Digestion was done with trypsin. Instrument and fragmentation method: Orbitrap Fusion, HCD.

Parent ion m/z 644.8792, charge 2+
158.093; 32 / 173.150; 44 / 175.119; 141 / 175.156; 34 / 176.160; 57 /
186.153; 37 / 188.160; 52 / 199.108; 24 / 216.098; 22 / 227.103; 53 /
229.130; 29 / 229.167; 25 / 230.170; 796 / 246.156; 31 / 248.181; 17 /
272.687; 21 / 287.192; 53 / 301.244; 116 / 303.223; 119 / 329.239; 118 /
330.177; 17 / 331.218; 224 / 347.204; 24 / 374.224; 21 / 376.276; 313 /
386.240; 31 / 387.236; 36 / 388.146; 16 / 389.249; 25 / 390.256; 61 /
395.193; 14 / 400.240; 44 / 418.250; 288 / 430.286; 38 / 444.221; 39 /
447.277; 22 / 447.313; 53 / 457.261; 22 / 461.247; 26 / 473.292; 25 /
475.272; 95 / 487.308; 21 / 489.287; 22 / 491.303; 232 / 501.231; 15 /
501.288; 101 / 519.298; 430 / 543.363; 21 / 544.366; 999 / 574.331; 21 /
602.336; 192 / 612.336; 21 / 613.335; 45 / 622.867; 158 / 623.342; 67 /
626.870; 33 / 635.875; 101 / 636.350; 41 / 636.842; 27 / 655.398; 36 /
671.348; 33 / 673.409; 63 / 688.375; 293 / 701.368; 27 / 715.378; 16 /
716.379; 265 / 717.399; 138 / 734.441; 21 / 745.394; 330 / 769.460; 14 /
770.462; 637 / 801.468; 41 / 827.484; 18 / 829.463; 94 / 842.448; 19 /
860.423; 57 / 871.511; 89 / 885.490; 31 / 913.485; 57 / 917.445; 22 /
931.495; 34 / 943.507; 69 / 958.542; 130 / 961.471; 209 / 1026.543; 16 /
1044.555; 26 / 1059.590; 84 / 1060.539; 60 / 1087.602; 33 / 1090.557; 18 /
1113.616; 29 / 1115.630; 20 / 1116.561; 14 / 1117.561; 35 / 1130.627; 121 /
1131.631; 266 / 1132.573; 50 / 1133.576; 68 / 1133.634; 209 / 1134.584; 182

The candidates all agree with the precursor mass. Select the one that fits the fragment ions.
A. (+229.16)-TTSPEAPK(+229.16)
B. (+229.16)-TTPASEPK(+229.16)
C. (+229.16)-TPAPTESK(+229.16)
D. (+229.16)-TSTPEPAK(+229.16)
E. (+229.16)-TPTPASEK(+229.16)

Answer: D

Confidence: 99%
Peak labels: 376.276 [y1]; 447.313 [y2]; 544.366 [y3]; 673.409 [y4]; 770.462 [y5]; 871.511 [y6]; 958.542 [y7]; 331.218 [b1]; 418.250 [b2]; 519.298 [b3]; 745.394 [b5]; 842.448 [b6]; 913.485 [b7]; 430.286 [y2-NH3]; 655.398 [y4-H2O]; 400.240 [b2-H2O]; 501.288 [b3-H2O]; 303.223 [a1]; 390.256 [a2]; 491.303 [a3]; 717.399 [a5]; 885.490 [a7]; 635.875 [precursor-H2O++]; 199.108 [internal TP]; 227.103 [internal PE]; 395.193 [internal PEPA]; 230.170 [whole tag]